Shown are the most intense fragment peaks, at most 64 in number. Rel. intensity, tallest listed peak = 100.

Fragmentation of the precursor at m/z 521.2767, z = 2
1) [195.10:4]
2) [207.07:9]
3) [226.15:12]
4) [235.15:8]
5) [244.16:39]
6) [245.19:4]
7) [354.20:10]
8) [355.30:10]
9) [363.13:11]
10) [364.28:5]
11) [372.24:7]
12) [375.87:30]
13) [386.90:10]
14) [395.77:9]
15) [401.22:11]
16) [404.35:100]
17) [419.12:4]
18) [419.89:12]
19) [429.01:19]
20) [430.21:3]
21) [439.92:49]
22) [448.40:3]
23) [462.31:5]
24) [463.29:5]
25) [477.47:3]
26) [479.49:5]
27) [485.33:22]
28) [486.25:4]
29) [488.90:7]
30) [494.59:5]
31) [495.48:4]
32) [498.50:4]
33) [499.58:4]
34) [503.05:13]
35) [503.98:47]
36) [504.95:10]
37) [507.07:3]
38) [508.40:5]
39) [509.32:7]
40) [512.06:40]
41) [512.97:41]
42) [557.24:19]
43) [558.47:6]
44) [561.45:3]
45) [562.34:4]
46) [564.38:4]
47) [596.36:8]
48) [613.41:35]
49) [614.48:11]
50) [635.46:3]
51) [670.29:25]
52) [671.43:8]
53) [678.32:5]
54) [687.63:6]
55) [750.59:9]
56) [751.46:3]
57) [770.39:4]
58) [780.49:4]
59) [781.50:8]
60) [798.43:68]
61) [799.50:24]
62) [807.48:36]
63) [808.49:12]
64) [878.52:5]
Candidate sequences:
* YAGHQIQPK | almost certain
PTMs: none
Chemical formula: C47H72N14O13
Precursor error: -1.4 ppm
Matched intensity: 68%
Bonds covered: 7 of 8
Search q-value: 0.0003
Fragment ions: y2 = 244.16 | y3 = 372.24 | y4 = 485.33 | y5 = 613.41 | y6 = 750.59 | y6++ = 375.87 | y7 = 807.48 | y7++ = 404.35 | y8 = 878.52 | y8++ = 439.92 | b2 = 235.15 | b5 = 557.24 | b6 = 670.29 | b7 = 798.43 | y2-H2O = 226.15 | y3-H2O = 354.20 | y3-NH3 = 355.30 | y5-NH3 = 596.36 | a2 = 207.07 | a4 = 401.22 | a7 = 770.39 | precursor-H2O++ = 512.06 | y4 M+1 = 486.25 | y5 M+1 = 614.48 | b6 M+1 = 671.43 | y6 M+1 = 751.46 | b7 M+1 = 799.50 | y7 M+1 = 808.49

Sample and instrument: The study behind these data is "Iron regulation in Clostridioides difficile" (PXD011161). Organism: Clostridioides difficile 050-P50-2011. Sample details: material: cells (cytoplasmic proteome); genotype: wild type; treatment: high iron; dose: 15 µM iron; time: exponential growth phase; medium: Clostridium difficile minimal medium (CDMM). Digest: trypsin. Instrument and fragmentation method: LTQ Orbitrap Elite, CID. Fragments were measured at unit resolution, so match them within 0.5 m/z.